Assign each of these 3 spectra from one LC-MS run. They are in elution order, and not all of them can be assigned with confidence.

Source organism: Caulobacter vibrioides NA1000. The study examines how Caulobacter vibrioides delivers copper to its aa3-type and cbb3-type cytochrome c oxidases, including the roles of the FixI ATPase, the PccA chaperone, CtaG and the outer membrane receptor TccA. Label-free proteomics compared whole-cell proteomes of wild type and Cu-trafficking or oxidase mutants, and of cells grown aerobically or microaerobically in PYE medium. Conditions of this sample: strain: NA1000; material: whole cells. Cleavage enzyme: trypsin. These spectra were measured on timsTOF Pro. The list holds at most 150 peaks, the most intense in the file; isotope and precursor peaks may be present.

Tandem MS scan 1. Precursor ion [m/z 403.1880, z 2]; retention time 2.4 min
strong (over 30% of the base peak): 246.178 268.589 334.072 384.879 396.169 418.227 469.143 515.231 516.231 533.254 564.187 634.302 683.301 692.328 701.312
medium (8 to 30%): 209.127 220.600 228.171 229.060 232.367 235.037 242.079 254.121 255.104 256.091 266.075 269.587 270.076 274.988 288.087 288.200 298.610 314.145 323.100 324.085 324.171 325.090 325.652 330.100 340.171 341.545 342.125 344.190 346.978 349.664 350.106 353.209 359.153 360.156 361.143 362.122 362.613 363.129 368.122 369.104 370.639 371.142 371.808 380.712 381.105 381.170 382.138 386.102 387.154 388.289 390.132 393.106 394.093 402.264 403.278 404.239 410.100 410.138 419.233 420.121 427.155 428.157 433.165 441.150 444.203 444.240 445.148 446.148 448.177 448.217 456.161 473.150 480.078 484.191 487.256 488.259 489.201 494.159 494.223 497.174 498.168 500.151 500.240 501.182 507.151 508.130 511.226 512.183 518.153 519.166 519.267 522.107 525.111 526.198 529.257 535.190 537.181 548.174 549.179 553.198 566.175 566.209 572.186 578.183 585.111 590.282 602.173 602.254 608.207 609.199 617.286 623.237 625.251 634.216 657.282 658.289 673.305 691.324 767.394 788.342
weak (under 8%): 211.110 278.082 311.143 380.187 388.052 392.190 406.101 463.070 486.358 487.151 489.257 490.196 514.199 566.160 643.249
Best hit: unidentified
Precursor neutral mass: 804.361 Da

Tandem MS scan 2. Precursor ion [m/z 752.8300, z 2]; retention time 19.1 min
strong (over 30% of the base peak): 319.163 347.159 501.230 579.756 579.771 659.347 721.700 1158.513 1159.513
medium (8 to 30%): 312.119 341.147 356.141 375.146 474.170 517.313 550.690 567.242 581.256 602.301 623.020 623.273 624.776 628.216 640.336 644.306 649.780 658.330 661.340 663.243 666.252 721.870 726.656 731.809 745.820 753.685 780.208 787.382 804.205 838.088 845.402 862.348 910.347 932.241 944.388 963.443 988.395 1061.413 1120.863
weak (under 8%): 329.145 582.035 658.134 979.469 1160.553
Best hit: unassigned
Precursor neutral mass: 1503.645 Da

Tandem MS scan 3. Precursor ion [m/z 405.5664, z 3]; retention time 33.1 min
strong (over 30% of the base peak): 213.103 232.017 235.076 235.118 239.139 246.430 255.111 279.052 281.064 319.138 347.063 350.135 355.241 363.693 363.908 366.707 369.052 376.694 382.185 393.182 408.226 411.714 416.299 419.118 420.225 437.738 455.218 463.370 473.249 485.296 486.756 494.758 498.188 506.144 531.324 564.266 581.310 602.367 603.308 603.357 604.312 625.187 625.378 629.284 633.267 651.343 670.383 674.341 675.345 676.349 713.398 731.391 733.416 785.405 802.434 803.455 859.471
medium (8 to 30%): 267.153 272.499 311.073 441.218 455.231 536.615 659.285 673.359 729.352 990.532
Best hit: LIWAEADRLK, 0.95
PTMs: none
Chemical formula: C56H91N15O15
Intensity explained: 15%
Species: Caulobacter vibrioides
Precursor neutral mass: 1213.677 Da
Identified fragments: [(416.299, "y(3)"), (494.758, "y(8)++"), (531.324, "y(4)"), (602.367, "y(5)"), (713.398, "y(6)-H2O"), (731.391, "y(6)"), (785.405, "y(7)-NH3"), (802.434, "y(7)")]